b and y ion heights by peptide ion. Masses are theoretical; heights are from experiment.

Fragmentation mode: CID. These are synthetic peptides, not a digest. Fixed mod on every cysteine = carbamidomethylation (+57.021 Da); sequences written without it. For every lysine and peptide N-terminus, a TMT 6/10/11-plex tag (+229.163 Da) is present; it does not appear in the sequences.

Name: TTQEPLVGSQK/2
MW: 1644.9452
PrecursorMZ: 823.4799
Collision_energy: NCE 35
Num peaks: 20
331.218 7 b1
376.276 12 y1
432.266 6 b2
504.334 6 y2
560.324 19 b3
591.366 10 y3
648.388 55 y4
689.367 76 b4
747.456 17 y5
786.419 4 b5
860.540 4 y6
899.504 20 b6
957.593 100 y7
998.572 31 b7
1055.593 7 b8
1086.636 14 y8
1142.625 4 b9
1214.694 7 y9
1270.684 7 b10
1315.742 12 y10

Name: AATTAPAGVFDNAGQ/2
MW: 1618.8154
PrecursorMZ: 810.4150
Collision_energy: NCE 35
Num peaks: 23
275.135 1 y3
301.207 3 b1
372.244 4 b2
389.178 1 y4
473.292 3 b3
504.205 4 y5
574.340 12 b4
645.377 100 b5
651.273 35 y6
742.430 2 b6
750.342 2 y7
870.488 4 b8
969.557 53 b9
975.453 90 y10
1046.490 9 y11
1116.625 12 b10
1147.538 3 y12
1231.652 4 b11
1248.585 4 y13
1319.623 2 y14
1345.695 4 b12
1416.732 5 b13
1473.754 3 b14

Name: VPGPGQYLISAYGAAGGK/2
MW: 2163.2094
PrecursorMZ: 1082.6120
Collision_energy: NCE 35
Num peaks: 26
329.239 4 b1
376.276 1 y1
433.297 1 y2
490.319 5 y3
561.356 4 y4
632.393 2 y5
689.414 10 y6
765.446 2 b6
841.459 4 y15²⁺
852.478 10 y7
918.496 100 y17²⁺
923.515 6 y8
928.509 3 b7
1010.547 21 y9
1041.593 4 b8
1123.631 8 y10
1154.677 5 b9
1236.715 6 y11
1241.709 1 b10
1312.746 2 b11
1399.778 6 y12
1475.810 2 b12
1603.868 1 b14
1674.905 1 b15
1681.911 2 y15
1835.985 20 y17

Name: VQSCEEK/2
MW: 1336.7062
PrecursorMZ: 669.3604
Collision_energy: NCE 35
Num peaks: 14
329.239 61 b1
376.276 91 y1
397.699 3 y4²⁺
441.215 1 y5²⁺
457.297 46 b2
505.318 51 y2
544.329 28 b3
634.361 25 y3
704.360 20 b4
794.392 23 y4
833.402 49 b5
881.424 52 y5
962.445 71 b6
1009.482 100 y6

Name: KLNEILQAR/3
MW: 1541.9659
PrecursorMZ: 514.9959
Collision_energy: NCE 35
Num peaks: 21
175.119 13 y1
246.156 3 y2
294.218 15 b1²⁺
350.760 10 b2²⁺
374.215 3 y3
407.781 23 b3²⁺
472.302 100 b4²⁺
487.299 15 y4
528.845 44 b5²⁺
585.387 54 b6²⁺
587.428 3 b1
600.383 25 y5
649.416 56 b7²⁺
684.934 35 b8²⁺
700.512 1 b2
729.425 11 y6
843.468 11 y7
943.598 1 b4
956.552 8 y8
1056.682 1 b5
1169.766 1 b6